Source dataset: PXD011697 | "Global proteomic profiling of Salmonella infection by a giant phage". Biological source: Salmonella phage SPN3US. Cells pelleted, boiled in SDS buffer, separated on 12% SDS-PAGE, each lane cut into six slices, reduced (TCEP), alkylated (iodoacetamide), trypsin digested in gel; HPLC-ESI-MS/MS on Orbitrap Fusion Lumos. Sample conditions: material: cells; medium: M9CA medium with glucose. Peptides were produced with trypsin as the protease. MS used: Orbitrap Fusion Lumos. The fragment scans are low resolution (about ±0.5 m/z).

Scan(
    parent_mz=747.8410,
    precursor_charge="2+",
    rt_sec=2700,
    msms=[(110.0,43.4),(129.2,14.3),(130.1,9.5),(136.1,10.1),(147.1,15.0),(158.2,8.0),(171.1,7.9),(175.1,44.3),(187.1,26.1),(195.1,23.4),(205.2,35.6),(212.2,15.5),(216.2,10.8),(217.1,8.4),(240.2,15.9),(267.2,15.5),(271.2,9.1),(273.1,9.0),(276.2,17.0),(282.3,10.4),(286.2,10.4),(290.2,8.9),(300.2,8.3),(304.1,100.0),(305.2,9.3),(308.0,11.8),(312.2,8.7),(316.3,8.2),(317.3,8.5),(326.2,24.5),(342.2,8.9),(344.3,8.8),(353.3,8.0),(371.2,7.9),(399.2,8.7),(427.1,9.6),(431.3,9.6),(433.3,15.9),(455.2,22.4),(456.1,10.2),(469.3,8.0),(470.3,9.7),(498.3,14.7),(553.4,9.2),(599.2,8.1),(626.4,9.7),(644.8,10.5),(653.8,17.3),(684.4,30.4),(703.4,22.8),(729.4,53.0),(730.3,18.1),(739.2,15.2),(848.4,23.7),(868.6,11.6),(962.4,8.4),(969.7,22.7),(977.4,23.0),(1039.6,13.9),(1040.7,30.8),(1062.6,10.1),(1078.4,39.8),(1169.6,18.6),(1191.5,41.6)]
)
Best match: M[Oxidation]GVLTEVSNDEER
Confidence: 0.99
Precursor mass error: +0.4 ppm; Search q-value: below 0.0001; Order not fixed by the main ion series: M1-G2, V7-D10
Peak identities:
175.1  y1
433.3  y3
848.4  y7
977.4  y8
1078.4  y9
1191.5  y10
205.2  b2
1062.6  b10
187.1  b2-H2O
399.2  b4-H2O
276.2  a3
286.2  y2-H2O or b3-H2O
304.1  y2 or b3